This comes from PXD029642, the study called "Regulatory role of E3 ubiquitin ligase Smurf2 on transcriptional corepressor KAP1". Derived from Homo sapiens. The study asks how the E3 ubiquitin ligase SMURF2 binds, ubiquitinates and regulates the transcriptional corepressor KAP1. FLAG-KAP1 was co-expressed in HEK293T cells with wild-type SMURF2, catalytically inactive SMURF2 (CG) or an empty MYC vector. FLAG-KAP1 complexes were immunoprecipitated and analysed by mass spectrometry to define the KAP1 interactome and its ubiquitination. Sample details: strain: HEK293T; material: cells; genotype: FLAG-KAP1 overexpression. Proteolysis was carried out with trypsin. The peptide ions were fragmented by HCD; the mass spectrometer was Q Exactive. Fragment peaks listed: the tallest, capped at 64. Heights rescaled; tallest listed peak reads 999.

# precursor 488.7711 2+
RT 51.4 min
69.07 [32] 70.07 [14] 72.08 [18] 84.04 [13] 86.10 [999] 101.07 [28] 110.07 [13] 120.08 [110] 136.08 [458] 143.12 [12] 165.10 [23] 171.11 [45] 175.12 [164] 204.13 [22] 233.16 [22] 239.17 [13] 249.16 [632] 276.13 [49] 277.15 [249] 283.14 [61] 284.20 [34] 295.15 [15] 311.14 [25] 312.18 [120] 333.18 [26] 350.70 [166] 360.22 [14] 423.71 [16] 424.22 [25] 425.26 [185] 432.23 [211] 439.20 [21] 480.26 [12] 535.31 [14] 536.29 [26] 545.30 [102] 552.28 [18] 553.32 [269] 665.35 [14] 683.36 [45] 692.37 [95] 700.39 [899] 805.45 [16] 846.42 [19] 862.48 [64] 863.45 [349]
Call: IYFQLHR (tentative, 60%); or YIFQLHR (doubtful, 15%)
The order of two neighbouring residues is in doubt.
Neutral mass: 975.528 Da
Ions assigned (best match):
| m/z | ion |
|---|---|
| 175.12 | y1 +R |
| 312.18 | y2 +H |
| 425.26 | y3 +L |
| 553.32 | y4 +Q |
| 700.39 | y5 +F |
| 350.70 | y5++ |
| 863.45 | y6 +Y |
| 432.23 | y6++ |
| 277.15 | b2 +IY |
| 424.22 | b3 +F |
| 552.28 | b4 +Q |
| 295.15 | y2-NH3 |
| 535.31 | y4-H2O |
| 536.29 | y4-NH3 |
| 683.36 | y5-NH3 |
| 846.42 | y6-NH3 |
| 423.71 | y6-NH3++ |
| 249.16 | a2 |
| 480.26 | parent-NH3++ |
| 276.13 | internal FQ |
| 283.14 | internal YF-CO |
| 311.14 | internal YF |
| 439.20 | internal YFQ |
| 84.04 | immonium Q-NH3 |
| 86.10 | immonium L/I |
| 101.07 | immonium Q |
| 110.07 | immonium H |
| 120.08 | immonium F |
| 136.08 | immonium Y |